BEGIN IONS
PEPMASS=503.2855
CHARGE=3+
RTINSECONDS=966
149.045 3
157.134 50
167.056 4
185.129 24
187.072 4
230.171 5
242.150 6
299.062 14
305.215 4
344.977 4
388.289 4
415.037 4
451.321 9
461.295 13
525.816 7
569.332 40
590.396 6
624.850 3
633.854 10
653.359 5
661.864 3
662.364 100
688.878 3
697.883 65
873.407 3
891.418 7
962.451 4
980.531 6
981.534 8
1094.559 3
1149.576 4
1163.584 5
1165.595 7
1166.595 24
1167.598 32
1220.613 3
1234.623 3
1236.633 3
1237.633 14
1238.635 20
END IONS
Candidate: LAGESESNLRK(tmtpro), 99%
PTMs: a TMTpro tag on K11
Precursor error: +1.3 ppm
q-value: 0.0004
Protein: Transitional endoplasmic reticulum ATPase (Vcp, Q01853)
Precursor neutral mass: 1506.835 Da
Peaks accounted for:
y1	451.32
y5²⁺	461.30
y6²⁺	525.82
y7²⁺	569.33
y8²⁺	633.85
y9²⁺	662.36
y10²⁺	697.88
b2	185.13
b3	242.15
y2-NH3	590.40
y8-H2O²⁺	624.85
y9-H2O²⁺	653.36
y10-H2O²⁺	688.88
a2	157.13
int. GE	187.07
whole tag	305.22

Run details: Sample from Mus musculus. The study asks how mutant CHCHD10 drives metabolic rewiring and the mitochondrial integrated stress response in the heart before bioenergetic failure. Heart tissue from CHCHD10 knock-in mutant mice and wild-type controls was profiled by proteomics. Recorded for this sample: material: heart. Proteolytic enzyme: trypsin. Fragmentation was carried out by HCD, with Orbitrap Fusion Lumos as the instrument.